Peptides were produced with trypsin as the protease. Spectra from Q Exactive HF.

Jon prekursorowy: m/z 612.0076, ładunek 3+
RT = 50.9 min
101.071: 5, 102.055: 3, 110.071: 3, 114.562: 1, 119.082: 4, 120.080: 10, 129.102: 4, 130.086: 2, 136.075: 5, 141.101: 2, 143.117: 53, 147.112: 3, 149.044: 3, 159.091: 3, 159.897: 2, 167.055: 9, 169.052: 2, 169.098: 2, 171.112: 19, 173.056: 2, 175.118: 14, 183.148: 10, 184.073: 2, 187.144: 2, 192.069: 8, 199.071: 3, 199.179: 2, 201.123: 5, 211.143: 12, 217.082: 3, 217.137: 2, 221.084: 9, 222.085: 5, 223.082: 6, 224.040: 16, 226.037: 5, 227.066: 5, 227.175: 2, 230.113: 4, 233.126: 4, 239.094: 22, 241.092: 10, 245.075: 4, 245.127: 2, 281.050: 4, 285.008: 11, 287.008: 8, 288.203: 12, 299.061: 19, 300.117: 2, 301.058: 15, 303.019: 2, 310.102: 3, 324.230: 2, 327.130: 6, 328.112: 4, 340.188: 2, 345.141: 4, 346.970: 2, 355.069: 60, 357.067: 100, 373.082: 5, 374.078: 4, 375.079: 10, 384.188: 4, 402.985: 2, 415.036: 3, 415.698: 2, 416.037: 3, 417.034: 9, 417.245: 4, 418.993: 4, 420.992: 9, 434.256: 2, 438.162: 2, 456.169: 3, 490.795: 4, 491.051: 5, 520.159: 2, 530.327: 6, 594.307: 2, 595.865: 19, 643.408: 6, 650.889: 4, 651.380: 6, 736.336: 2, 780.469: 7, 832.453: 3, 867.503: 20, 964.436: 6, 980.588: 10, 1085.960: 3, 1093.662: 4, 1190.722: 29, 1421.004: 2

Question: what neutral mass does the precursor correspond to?
M = (m/z − 1.00728) × 3 = 1833.001 Da.

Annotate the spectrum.
175.118 → y1 +R
288.203 → y2 +L
417.245 → y3 +E
530.327 → y4 +I
643.408 → y5 +L
780.469 → y6 +H
867.503 → y7 +S
434.256 → y7²⁺
980.588 → y8 +I
490.795 → y8²⁺
1093.662 → y9 +L
1190.722 → y10 +P
595.865 → y10²⁺
832.453 → y14²⁺
171.112 → b2 +AV
650.889 → y11-H2O²⁺
651.380 → y11-NH3²⁺
143.117 → a2
324.230 → internal PLI
327.130 → internal DTQ-H2O
345.141 → internal DTQ
101.071 → imm. Q
102.055 → imm. E
110.071 → imm. H

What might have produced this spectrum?
1. AVEDTQPLISHLIELR | 99%